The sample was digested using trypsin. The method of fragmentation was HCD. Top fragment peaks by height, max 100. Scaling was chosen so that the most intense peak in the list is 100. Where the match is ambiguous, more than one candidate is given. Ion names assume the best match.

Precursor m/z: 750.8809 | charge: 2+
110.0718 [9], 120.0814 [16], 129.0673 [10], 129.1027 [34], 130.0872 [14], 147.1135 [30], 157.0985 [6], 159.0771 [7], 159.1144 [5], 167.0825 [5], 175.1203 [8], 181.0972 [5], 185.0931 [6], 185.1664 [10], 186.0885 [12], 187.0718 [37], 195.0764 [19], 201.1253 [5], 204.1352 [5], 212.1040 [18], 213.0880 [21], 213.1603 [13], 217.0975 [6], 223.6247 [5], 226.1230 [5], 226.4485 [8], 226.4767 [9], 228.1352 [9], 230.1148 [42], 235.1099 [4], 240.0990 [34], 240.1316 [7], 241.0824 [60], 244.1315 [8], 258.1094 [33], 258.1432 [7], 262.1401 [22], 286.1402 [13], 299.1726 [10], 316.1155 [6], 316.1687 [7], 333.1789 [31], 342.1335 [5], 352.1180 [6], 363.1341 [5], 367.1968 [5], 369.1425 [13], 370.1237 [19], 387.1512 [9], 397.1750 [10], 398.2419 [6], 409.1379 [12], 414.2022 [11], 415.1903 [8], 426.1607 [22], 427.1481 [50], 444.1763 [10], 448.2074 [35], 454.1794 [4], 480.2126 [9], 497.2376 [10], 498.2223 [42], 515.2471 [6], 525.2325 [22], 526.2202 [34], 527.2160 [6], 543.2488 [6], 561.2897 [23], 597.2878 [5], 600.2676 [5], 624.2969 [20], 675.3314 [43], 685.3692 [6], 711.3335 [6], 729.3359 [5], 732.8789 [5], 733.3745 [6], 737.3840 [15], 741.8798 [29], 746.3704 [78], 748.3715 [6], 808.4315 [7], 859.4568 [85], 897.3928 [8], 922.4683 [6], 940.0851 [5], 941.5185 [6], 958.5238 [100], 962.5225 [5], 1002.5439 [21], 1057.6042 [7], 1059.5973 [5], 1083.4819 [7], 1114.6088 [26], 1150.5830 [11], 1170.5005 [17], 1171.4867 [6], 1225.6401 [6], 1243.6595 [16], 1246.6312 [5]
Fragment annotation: 147.1135 = y1; 262.1401 = y2; 333.1789 = y3; 448.2074 = y4; 561.2897 = y5; 675.3314 = y6; 746.3704 = y7; 859.4568 = y8; 958.5238 = y9; 1057.6042 = y10; 1114.6088 = y11; 1243.6595 = y12; 258.1094 = b2; 387.1512 = b3; 444.1763 = b4; 543.2488 = b5; 129.1027 = y1-H2O; 130.0872 = y1-NH3; 244.1315 = y2-H2O; 729.3359 = y7-NH3; 1225.6401 = y12-H2O; 240.0990 = b2-H2O; 241.0824 = b2-NH3; 369.1425 = b3-H2O; 370.1237 = b3-NH3; 426.1607 = b4-H2O; 427.1481 = b4-NH3; 525.2325 = b5-H2O; 526.2202 = b5-NH3; 624.2969 = b6-H2O; 737.3840 = b7-H2O; 808.4315 = b8-H2O; 922.4683 = b9-H2O; 1150.5830 = b11-H2O; 230.1148 = a2; 515.2471 = a5; 741.8798 = p-H2O++; 157.0985 = int(GV); 159.0771 = int(EG-CO); 185.1664 = int(VI-CO); 186.0885 = int(AN); 187.0718 = int(EG); 213.1603 = int(VI); 228.1352 = int(NL); 286.1402 = int(EGV); 299.1726 = int(IAN); 316.1155 = int(EEG); 398.2419 = int(VIAN); 414.2022 = int(ANLD)
Interpretation: QEEGVVIANLDADK [near certain]
Mods: none; Monoisotopic mass: 1499.7468 Da; Matched intensity: 73%; Backbone bonds with an ion: 12 of 13; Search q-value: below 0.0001; Stretches of unproven order: Q1-E2